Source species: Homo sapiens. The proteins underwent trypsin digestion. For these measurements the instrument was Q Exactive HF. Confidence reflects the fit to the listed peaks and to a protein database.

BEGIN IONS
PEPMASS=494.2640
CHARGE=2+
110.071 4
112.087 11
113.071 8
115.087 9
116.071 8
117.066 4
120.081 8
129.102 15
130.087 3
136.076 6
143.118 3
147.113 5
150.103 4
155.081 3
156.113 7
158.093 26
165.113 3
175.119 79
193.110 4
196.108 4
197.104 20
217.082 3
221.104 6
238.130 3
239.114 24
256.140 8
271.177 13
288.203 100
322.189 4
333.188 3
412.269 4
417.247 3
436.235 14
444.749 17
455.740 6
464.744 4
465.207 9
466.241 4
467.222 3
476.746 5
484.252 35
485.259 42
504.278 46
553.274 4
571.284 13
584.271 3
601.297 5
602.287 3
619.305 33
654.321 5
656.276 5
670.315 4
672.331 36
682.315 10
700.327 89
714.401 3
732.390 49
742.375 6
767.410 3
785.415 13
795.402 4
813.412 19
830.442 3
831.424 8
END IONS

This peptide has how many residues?
8 amino acid residues.

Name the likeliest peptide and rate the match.
[Acetyl]-GRLDSELR
Assignment confidence: probable

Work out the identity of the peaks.
ion	m/z
immonium R-NH3	112.087
y1-NH3	158.093
y1	175.119
int. SE	217.082
b2-H2O	238.130
b2-NH3	239.114
b2	256.140
y2-NH3	271.177
y2	288.203
y3	417.247
y7-NH3++	436.235
y7++	444.749
b4-H2O	466.241
b4-NH3	467.222
b4	484.252
parent-H2O++	485.259
y4	504.278
b5-H2O	553.274
b5	571.284
y5-H2O	601.297
y5	619.305
a6	672.331
b6-H2O	682.315
b6	700.327
y6	732.390
a7	785.415
b7-H2O	795.402
b7	813.412

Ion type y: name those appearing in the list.
y1, y2, y3, y4, y5, y6 and y7.